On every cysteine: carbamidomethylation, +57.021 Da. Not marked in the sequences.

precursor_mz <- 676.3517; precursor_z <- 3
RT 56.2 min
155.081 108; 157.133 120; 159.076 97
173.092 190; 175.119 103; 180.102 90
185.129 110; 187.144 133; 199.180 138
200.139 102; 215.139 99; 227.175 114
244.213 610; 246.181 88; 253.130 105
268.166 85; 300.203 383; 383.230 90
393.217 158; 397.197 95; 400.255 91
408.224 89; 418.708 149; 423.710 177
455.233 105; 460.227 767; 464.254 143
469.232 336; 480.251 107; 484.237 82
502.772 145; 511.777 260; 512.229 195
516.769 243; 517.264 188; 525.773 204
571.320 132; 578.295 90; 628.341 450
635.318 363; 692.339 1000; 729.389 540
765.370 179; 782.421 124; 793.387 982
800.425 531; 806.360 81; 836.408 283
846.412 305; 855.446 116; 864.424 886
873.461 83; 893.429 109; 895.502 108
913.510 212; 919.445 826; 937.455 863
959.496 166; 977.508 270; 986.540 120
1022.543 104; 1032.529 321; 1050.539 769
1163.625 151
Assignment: LM[Oxidation]NHPGVATILATGGNAM[Oxidation]VK
Assignment confidence: near certain
Modifications: oxidation on M2 and oxidation on M18
Molecular formula: C86H147N25O27S2
Calculated monoisotopic mass: 2026.0340 Da
Mass error: -0.3 ppm
Matched intensity: 84%
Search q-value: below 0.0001
Order taken from the database: L1-H4, P5-V7, V19-K20
Peak assignments: internal PG at 155.081, internal LA-CO at 157.133, internal TG at 159.076, internal AT at 173.092, internal LA at 185.129, internal TI-CO at 187.144, internal IL-CO at 199.180, internal TI at 215.139, internal IL at 227.175, y(2) at 246.181, y(3) at 393.217, y(8)(2+) at 397.197, y(4)-CH4SO at 400.255, b(8)(2+) at 418.708, y(9)-H2O(2+) at 423.710, b(9)-H2O(2+) at 460.227, y(4) at 464.254, b(9)(2+) at 469.232, y(10)-H2O(2+) at 480.251, a(4) at 484.237, b(4) at 512.229, b(10)-H2O(2+) at 516.769, b(10)-NH3(2+) at 517.264, b(10)(2+) at 525.773, y(6)-CH4SO at 571.320, y(5) at 578.295, y(7)-CH4SO at 628.341, y(6) at 635.318, y(7) at 692.339, y(8)-CH4SO at 729.389, b(7) at 765.370, y(8) at 793.387, y(9)-CH4SO at 800.425, b(8) at 836.408, y(9)-H2O at 846.412, y(9) at 864.424, b(9)-CH4SO at 873.461, y(10)-CH4SO at 913.510, b(9)-H2O at 919.445, b(9) at 937.455, y(10)-H2O at 959.496, y(10) at 977.508, b(10)-CH4SO at 986.540, a(10) at 1022.543, b(10)-H2O at 1032.529, b(10) at 1050.539, b(11) at 1163.625

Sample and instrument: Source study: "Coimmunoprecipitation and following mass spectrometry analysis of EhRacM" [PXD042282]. Source species: Entamoeba histolytica HM-1:IMSS. The study asks which proteins bind the Rho small GTPase EhRacM, a negative regulator of macropinocytosis in Entamoeba histolytica. HA-tagged EhRacM and an empty HA vector (mock) were expressed in trophozoites, crosslinked, and immunoprecipitated with anti-HA. Three independent co-IP pairs were analysed by shotgun proteomics. The digesting enzyme was trypsin. The instrument was Orbitrap Fusion Lumos.